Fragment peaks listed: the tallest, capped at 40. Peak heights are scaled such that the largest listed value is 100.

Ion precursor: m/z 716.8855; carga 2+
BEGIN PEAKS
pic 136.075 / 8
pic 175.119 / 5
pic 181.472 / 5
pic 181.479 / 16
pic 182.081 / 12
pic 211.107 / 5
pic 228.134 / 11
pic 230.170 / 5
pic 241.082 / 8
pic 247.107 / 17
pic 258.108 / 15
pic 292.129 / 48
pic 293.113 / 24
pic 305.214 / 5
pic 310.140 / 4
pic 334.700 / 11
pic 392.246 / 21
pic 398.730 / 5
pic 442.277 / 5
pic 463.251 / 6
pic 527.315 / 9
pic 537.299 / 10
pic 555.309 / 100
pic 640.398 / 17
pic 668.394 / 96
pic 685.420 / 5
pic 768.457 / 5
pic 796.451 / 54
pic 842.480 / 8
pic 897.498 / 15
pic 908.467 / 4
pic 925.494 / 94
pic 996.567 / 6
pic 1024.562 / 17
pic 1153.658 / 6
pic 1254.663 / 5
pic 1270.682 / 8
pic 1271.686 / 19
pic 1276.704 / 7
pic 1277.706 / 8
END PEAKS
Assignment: [TMTpro]-SYIQEVVQY
Match confidence: very strong, 99%
Not ruled out: -
Theoretical neutral mass: 1431.7570 Da
Precursor error: -0.4 ppm
Intensity explained: 79%
Cleavages seen: 8 of 8
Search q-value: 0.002
Neutral mass: 1431.756 Da
Termini: one end was not made by the enzyme
Residues whose order the peaks leave open: none
Peak assignments: 136.075 [immonium Y], 182.081 [y1], 228.134 [VQ internal], 258.108 [QE internal], 292.129 [y2-H2O], 293.113 [y2-NH3], 305.214 [intact tag], 310.140 [y2], 392.246 [b1], 527.315 [a2], 537.299 [b2-H2O], 555.309 [b2], 640.398 [a3], 668.394 [b3], 768.457 [a4], 796.451 [b4], 897.498 [a5], 908.467 [b5-NH3], 925.494 [b5], 996.567 [a6], 1024.562 [b6]

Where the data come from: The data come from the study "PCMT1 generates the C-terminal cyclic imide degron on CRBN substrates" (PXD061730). Organisms in this study: Homo sapiens and Mus musculus. Digest: trypsin. Mass spectrometer Orbitrap Eclipse, fragmentation HCD.